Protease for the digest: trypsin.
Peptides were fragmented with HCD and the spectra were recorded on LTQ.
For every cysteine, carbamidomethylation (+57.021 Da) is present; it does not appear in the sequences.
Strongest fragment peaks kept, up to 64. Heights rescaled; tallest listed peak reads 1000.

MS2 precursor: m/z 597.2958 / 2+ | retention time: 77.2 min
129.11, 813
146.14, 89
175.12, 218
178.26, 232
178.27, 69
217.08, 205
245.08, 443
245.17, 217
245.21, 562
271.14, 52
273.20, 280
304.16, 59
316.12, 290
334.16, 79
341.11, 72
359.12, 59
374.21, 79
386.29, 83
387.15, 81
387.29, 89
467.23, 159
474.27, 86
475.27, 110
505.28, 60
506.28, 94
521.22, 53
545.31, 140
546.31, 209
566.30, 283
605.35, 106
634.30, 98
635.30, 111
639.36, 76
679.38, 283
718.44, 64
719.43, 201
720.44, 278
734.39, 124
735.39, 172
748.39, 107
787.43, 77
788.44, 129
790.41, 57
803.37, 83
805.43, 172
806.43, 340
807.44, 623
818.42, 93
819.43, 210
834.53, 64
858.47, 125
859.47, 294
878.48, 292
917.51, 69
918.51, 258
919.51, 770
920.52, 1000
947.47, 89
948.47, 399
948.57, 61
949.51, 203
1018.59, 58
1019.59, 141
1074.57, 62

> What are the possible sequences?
{"DEAAQIVYER": "99%"}

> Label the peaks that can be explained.
y1 at 175.12; a2 at 217.08; b2 at 245.08; internal-AAQ at 271.14; y2 at 304.16; b3 at 316.12; b4 at 387.15; y3 at 467.23; y4 at 566.30; y5 at 679.38; y6-NH3 at 790.41; y6 at 807.44; y7 at 878.48; y8 at 949.51

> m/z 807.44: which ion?
Ion y6 is the peak at m/z 807.44: the last 6 residues (QIVYER), charge 1+.

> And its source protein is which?
Probable dehalogenase protein (RHE_PF00342, Q2JYV4), residues 82 to 91.

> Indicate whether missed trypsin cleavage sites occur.
It has none.

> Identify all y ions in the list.
y1, y2, y3, y4, y5, y6, y7 and y8.